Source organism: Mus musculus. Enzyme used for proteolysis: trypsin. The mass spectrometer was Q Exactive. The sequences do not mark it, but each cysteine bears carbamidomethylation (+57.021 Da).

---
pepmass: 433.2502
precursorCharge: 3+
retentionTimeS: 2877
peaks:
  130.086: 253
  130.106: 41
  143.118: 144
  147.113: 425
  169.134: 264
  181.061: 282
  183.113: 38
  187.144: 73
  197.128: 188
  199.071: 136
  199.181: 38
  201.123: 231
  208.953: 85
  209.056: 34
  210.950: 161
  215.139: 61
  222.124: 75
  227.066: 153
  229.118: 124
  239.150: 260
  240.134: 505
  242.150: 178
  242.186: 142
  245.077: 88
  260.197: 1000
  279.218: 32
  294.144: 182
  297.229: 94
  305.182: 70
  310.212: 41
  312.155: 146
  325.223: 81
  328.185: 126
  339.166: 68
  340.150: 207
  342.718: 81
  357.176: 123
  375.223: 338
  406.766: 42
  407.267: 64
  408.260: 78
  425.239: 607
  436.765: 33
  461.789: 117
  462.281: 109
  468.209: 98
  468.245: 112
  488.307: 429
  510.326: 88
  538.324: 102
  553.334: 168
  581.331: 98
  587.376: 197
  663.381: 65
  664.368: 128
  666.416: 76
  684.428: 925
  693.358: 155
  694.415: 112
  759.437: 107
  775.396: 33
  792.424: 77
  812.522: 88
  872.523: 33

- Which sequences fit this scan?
  EDLQKPVLDLK, probability 0.99

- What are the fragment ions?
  [(130.086, "y1-NH3"), (147.113, "y1"), (169.134, "PV-CO internal"), (197.128, "PV internal"), (201.123, "DL-CO internal"), (227.066, "b2-H2O"), (229.118, "DL internal"), (242.150, "LQ internal"), (242.186, "y2-H2O"), (245.077, "b2"), (260.197, "y2"), (310.212, "PVL internal"), (325.223, "KPV internal"), (328.185, "VLD internal"), (340.150, "b3-H2O"), (342.718, "y6(2+)"), (357.176, "DLQ internal"), (375.223, "y3"), (406.766, "y7(2+)"), (425.239, "PVLD internal"), (461.789, "y8-H2O(2+)"), (462.281, "y8-NH3(2+)"), (468.209, "b4-H2O"), (488.307, "y4"), (538.324, "PVLDL internal"), (587.376, "y5"), (666.416, "y6-H2O"), (684.428, "y6"), (693.358, "b6-H2O"), (792.424, "b7-H2O"), (812.522, "y7")]